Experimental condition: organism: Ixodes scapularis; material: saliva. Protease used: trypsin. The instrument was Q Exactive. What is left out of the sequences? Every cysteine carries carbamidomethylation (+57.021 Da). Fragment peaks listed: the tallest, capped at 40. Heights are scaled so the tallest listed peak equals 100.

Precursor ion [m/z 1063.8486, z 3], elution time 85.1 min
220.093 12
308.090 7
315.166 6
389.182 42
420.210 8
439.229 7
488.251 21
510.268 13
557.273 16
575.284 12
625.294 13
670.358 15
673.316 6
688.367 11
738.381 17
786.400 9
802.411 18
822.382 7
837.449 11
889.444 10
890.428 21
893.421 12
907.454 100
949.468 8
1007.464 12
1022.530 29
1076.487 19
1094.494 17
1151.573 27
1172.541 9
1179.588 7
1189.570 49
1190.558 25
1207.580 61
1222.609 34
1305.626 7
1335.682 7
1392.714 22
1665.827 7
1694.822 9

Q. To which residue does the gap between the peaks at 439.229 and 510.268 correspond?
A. Gap of 71.039 observed, consistent with residue mass 71.037 for alanine (A).

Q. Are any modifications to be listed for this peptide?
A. No reportable modification.

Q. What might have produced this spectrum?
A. GETQKELYENLGYSNAGLAEGQVLDAYTR
Confidence: high

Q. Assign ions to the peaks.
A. 439.229 (y3) | 510.268 (y4) | 625.294 (y5) | 673.316 (b6) | 738.381 (y6) | 786.400 (b7) | 837.449 (y7) | 949.468 (b8) | 1022.530 (y9) | 1151.573 (y10) | 1222.609 (y11) | 1305.626 (b11) | 1335.682 (y12) | 1392.714 (y13)

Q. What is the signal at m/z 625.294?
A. m/z 625.294 is assigned as y5, that is, the last 5 residues (DAYTR), charge 1+.

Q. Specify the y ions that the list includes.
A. y3, y4, y5, y6, y7, y9, y10, y11, y12 and y13.